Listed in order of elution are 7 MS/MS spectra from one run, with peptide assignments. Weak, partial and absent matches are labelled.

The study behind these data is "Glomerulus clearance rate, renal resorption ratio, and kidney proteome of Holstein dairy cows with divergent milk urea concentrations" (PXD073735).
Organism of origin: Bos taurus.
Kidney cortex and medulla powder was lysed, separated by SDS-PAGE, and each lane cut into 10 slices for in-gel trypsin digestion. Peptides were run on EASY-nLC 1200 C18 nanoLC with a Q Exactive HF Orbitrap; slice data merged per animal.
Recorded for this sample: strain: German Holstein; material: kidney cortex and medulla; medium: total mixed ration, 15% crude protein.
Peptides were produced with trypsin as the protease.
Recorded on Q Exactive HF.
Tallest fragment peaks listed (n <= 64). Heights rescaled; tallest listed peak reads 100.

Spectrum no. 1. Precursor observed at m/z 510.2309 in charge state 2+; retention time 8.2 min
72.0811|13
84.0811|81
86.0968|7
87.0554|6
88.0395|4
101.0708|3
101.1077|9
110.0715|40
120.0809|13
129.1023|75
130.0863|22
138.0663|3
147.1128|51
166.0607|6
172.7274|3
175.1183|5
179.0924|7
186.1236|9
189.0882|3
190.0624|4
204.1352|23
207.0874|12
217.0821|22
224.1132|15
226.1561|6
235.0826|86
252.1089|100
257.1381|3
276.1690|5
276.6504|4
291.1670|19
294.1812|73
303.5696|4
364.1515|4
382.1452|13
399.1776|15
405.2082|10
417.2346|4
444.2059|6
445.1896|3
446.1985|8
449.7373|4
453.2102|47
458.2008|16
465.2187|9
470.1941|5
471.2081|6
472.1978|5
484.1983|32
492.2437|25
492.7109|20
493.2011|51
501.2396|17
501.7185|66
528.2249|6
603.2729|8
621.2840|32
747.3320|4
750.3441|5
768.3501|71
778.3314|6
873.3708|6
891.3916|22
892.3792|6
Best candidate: NHFESNSGK
Reliability: 0.99
Could also be: none found
Share of listed intensity explained: 69%
Annotated peaks: K-NH3 immonium = 84.0811, a1 = 87.0554, K immonium = 101.1077, H immonium = 110.0715, F immonium = 120.0809, y1-H2O = 129.1023, y1-NH3 = 130.0863, y1 = 147.1128, y2-H2O = 186.1236, int. ES-CO = 189.0882, y2 = 204.1352, int. ES = 217.0821, a2 = 224.1132, b2-NH3 = 235.0826, b2 = 252.1089, y3 = 291.1670, int. FES = 364.1515, b3-NH3 = 382.1452, b3 = 399.1776, y4 = 405.2082, y8-H2O++ = 444.2059, y8++ = 453.2102, y5 = 492.2437, p-NH3++ = 501.7185, b4 = 528.2249, y6-H2O = 603.2729, y6 = 621.2840, y7-H2O = 750.3441, y7 = 768.3501

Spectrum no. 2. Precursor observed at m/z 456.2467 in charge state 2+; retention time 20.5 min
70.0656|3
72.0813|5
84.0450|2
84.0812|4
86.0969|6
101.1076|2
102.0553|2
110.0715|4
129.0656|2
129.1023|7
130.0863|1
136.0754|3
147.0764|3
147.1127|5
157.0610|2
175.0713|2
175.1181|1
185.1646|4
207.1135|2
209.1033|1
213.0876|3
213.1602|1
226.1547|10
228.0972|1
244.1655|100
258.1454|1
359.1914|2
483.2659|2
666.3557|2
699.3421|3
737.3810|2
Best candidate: SSGEPLPPK
Reliability: 0.55
Could also be: none found
Annotated peaks: P immonium = 70.0656, E-H2O immonium = 84.0450, K-NH3 immonium = 84.0812, L/I immonium = 86.0969, K immonium = 101.1076, E immonium = 102.0553, y1-H2O = 129.1023, y1-NH3 = 130.0863, a2 = 147.0764, y1 = 147.1127, b2-H2O = 157.0610, b2 = 175.0713, y2-H2O = 226.1547, y2 = 244.1655

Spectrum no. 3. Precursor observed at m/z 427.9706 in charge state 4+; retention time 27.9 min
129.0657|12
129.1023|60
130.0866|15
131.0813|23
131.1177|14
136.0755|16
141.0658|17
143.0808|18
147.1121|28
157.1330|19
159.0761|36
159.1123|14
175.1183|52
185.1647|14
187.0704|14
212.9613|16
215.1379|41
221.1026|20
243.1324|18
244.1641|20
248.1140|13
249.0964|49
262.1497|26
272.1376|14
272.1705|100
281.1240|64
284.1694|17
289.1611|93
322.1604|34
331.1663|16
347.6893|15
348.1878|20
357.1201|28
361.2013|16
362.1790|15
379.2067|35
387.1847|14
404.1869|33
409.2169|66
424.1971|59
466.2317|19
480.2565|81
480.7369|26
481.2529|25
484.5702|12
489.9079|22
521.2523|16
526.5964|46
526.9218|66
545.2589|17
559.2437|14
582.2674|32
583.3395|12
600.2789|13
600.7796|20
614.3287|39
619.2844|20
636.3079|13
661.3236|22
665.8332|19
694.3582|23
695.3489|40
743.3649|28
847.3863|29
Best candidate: LQHIQELGEEKDNR
Reliability: 0.99
Could also be: none found
Share of listed intensity explained: 29%
Annotated peaks: y1 = 175.1183, y2-NH3 = 272.1376, y2 = 289.1611, y5-H2O++ = 322.1604, y5++ = 331.1663, b3-NH3 = 362.1790, b3 = 379.2067, int. EEK = 387.1847, y3 = 404.1869, y7++ = 424.1971, y8++ = 480.7369, y12+++ = 489.9079, y9++ = 545.2589, y10-H2O++ = 600.2789, y10-NH3++ = 600.7796, y5 = 661.3236, y11++ = 665.8332, y7 = 847.3863

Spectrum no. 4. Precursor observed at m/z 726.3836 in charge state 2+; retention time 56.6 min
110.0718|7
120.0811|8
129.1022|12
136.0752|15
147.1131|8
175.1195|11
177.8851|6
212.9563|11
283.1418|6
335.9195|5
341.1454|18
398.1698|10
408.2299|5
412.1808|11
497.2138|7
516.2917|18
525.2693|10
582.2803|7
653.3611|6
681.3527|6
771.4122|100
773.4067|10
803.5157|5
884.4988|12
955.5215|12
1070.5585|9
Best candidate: VGPGADAIPGTPPFR
Reliability: 0.90
Could also be: none found
Share of listed intensity explained: 66%
Annotated peaks: F immonium = 120.0811, a2 = 129.1022, y1 = 175.1195, int. PGAD = 341.1454, int. PGADA = 412.1808, y4 = 516.2917, a8 = 653.3611, b8 = 681.3527, y7 = 771.4122, y8 = 884.4988, y9 = 955.5215, y10 = 1070.5585

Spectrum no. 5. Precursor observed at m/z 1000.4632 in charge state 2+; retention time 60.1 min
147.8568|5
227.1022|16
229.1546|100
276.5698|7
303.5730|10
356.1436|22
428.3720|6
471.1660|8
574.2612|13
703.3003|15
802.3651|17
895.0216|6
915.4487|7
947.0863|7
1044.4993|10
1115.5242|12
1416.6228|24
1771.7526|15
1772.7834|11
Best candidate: SYSHVEVLEAGEDPEEPL
Reliability: 0.90
Could also be: none found
Share of listed intensity explained: 84%
Annotated peaks: int. PE = 227.1022, y2 = 229.1546, int. PEE = 356.1436, int. EDPE = 471.1660, b5 = 574.2612, b6 = 703.3003, b7 = 802.3651, b8 = 915.4487, b9 = 1044.4993, b10 = 1115.5242, b13 = 1416.6228, b16 = 1771.7526

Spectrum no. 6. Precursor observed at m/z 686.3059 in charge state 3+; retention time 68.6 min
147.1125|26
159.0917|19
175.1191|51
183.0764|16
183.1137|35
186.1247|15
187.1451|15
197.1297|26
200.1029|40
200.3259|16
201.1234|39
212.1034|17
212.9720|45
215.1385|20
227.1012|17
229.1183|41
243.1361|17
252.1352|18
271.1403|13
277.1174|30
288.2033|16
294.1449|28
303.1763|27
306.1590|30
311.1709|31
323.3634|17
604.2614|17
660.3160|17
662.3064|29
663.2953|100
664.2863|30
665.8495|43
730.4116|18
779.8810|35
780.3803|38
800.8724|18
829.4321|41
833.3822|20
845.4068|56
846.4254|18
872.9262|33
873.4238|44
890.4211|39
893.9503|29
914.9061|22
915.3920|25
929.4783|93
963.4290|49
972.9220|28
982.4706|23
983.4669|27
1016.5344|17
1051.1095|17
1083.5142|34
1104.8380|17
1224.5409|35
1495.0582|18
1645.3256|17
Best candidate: LDDNFEVNFGKDPMEMR
Reliability: 0.90
Could also be: none found
Share of listed intensity explained: 25%
Annotated peaks: y1 = 175.1191, a2 = 201.1234, b2 = 229.1183, y2 = 306.1590, y10-NH3++ = 604.2614, y11++ = 662.3064, y5 = 663.2953, b7 = 833.3822, y15++ = 914.9061, y8 = 963.4290, y10 = 1224.5409

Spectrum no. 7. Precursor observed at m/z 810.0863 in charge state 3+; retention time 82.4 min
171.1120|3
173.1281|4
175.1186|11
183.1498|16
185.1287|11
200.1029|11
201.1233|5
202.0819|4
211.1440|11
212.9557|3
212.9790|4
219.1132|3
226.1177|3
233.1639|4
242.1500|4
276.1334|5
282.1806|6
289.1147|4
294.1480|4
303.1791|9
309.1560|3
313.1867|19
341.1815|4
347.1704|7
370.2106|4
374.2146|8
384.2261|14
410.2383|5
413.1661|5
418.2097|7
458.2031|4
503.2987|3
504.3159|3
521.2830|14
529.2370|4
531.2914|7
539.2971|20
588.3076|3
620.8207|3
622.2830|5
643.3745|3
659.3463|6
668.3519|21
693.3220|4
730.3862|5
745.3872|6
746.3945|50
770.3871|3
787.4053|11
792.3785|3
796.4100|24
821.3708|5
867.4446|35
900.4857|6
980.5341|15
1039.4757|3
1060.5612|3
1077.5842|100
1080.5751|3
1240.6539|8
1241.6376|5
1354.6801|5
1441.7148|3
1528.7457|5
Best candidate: AIQAFGAAGLSSNYPLAQFFAGAR
Reliability: 0.99
Could also be: none found
Share of listed intensity explained: 77%
Annotated peaks: int. GL = 171.1120, int. LS-CO = 173.1281, y1 = 175.1186, int. PL-CO = 183.1498, b2 = 185.1287, int. QA = 200.1029, int. LS = 201.1233, int. SN = 202.0819, int. PL = 211.1440, int. AF = 219.1132, int. IQ = 242.1500, int. QF = 276.1334, int. PLA = 282.1806, int. SSN = 289.1147, y3 = 303.1791, b3 = 313.1867, int. QAF = 347.1704, y4 = 374.2146, b4 = 384.2261, int. PLAQ = 410.2383, a5 = 503.2987, y5 = 521.2830, b5 = 531.2914, y10++ = 539.2971, b6 = 588.3076, y11++ = 620.8207, b7 = 659.3463, y6 = 668.3519, b8 = 730.3862, b9-NH3 = 770.3871, b9 = 787.4053, y7 = 796.4100, y8 = 867.4446, b10 = 900.4857, y9 = 980.5341, y10-NH3 = 1060.5612, y10 = 1077.5842, y11 = 1240.6539, y12 = 1354.6801, y13 = 1441.7148, y14 = 1528.7457